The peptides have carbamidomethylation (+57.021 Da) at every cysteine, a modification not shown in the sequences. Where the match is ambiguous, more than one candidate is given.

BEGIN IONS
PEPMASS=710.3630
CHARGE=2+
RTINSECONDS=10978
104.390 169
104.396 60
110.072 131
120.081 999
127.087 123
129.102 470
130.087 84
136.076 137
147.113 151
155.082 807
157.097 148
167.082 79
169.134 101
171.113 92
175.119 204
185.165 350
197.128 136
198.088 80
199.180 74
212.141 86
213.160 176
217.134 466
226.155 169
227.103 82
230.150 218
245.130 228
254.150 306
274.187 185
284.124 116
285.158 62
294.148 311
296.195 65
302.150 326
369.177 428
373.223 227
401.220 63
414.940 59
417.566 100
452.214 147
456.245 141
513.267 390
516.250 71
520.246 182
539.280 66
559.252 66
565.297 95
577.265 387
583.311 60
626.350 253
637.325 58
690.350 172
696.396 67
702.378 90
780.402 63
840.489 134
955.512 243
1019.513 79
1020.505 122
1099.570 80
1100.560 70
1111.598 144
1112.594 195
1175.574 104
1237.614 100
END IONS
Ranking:
1) FPGVDTILGPEM[Oxidation]K	99%
Modified residues: oxidation on M12; Molecular formula: C64H102N14O20S; Precursor mass error: -0.1 ppm; Intensity explained: 60%; Bonds covered: 9 of 12; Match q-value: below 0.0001; Precursor neutral mass: 1418.711 Da
Fragment ions: y1 at 147.113; y2 at 294.148; y4 at 520.246; y5 at 577.265; y6 at 690.350; y9 at 1019.513; b2 at 245.130; b3 at 302.150; b4 at 401.220; b5 at 516.250; y1-H2O at 129.102; y1-NH3 at 130.087; y2-CH4SO at 230.150; y4-CH4SO at 456.245; y5-CH4SO at 513.267; y5-H2O at 559.252; y6-CH4SO at 626.350; y8-CH4SO at 840.489; y9-CH4SO at 955.512; y10-H2O at 1100.560; y11-CH4SO at 1111.598; a2 at 217.134; a4 at 373.223; PGV internal at 254.150; GPE internal at 284.124; PGVD internal at 369.177; PGVDTI internal at 583.311; F immonium at 120.081; y11-CH4SO isotope at 1112.594

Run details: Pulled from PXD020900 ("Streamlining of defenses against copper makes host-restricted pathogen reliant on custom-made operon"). Sampled organism(s): Bordetella bronchiseptica. Experimental condition: material: cells; medium: Stainer-Scholte medium. The protease used was trypsin. MS instrument: Q Exactive.